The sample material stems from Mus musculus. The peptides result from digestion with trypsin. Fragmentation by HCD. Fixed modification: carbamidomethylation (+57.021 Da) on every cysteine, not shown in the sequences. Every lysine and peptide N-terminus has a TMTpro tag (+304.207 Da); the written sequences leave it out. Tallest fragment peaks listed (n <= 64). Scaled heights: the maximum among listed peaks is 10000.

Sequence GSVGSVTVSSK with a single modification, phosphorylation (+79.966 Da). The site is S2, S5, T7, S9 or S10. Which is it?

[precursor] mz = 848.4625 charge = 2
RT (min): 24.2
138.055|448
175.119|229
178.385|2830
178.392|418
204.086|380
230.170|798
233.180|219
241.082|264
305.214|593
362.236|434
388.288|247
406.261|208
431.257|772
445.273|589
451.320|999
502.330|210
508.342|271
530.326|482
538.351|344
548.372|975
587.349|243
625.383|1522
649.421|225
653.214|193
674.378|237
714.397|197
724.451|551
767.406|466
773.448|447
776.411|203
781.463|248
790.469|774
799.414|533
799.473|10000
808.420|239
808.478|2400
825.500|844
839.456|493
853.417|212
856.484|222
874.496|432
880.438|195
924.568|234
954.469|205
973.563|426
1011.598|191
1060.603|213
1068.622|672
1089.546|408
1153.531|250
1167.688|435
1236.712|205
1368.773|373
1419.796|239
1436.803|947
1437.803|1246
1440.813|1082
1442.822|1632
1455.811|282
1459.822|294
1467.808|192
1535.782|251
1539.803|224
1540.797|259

The ions y7+ at 1011.598, y8+ at 1068.622 and y9+ at 1167.688 fit S2 and not S5. Looking at y5+ at 825.500, y8+ at 1068.622 and y9+ at 1167.688, the match is with S2, not with T7. y3+ at 625.383, y5+ at 825.500 and y8+ at 1068.622 can be explained by S2 but not by S9. S2 carries the modification: GS[+79.9663]VGSVTVSSK.

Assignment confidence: 99%
Interpreted peaks: {"305.214": "tag ion", "362.236": "b1+", "431.257": "b2-H3PO4+", "451.320": "y1+", "530.326": "b3-H3PO4+", "538.351": "y2+", "587.349": "b4-H3PO4+", "625.383": "y3+", "674.378": "b5-H3PO4+", "724.451": "y4+", "773.448": "b6-H3PO4+", "799.473": "p-H3PO4++", "808.478": "y5-NH3+", "825.500": "y5+", "839.456": "p-H2O++", "853.417": "b6-H2O+", "874.496": "b7-H3PO4+", "924.568": "y6+", "954.469": "b7-H2O+", "973.563": "b8-H3PO4+", "1011.598": "y7+", "1060.603": "b9-H3PO4+", "1068.622": "y8+", "1167.688": "y9+", "1236.712": "y10-H3PO4+"}